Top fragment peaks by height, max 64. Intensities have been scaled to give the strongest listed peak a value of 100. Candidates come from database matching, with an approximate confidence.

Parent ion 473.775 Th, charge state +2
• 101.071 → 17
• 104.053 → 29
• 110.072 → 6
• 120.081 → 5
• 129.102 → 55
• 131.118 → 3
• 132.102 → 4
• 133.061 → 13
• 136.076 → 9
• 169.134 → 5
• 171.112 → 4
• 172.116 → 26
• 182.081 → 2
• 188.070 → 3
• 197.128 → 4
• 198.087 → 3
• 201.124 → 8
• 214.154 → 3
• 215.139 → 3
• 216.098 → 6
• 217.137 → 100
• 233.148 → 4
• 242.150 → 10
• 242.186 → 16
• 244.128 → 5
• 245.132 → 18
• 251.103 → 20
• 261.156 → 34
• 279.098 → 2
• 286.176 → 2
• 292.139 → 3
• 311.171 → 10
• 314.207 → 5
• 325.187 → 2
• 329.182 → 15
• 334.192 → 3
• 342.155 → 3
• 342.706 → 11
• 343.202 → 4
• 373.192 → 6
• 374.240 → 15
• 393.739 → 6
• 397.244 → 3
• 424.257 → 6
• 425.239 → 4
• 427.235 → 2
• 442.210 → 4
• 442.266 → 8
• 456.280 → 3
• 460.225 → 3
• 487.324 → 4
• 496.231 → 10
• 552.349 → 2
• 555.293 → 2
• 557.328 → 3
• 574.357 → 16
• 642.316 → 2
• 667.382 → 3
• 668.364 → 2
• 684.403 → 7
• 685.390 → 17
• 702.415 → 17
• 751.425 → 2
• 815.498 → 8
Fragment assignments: 133.061 y1 +N | 261.156 y2 +K | 374.240 y3 +I | 487.324 y4 +I | 574.357 y5 +S | 702.415 y6 +Q | 815.498 y7 +L | 245.132 b2 +ML | 373.192 b3 +Q | 460.225 b4 +S | 244.128 y2-NH3 | 557.328 y5-NH3 | 684.403 y6-H2O | 685.390 y6-NH3 | 342.706 y6-H2O^2+ | 442.210 b4-H2O | 555.293 b5-H2O | 217.137 a2 | 198.087 internal QS-H2O | 201.124 internal SI | 214.154 internal LQ-CO | 216.098 internal QS | 242.150 internal LQ | 242.186 internal IK | 311.171 internal LQS-H2O | 314.207 internal SII | 329.182 internal LQS | 442.266 internal LQSI | 101.071 Imm-Q | 104.053 Imm-M
Hits:
* MLQSIIKN - 0.99
Modified residues: none; Protein: ATP synthase F(0) complex subunit j, mitochondrial (ATP5MJ, P56378); Taxon: Homo sapiens; Order taken from the database: none

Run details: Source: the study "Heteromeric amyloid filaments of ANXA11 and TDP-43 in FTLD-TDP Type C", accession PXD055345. Sample from Homo sapiens. Sample conditions: material: prefrontal cortex, sarkosyl-insoluble filament extract; clinical group: FTLD-TDP type C; extract: sarkosyl-insoluble, chymotrypsin digest; fraction: 1. Digestion protease: chymotrypsin. MS2 spectra: HCD, acquired on Q Exactive Plus.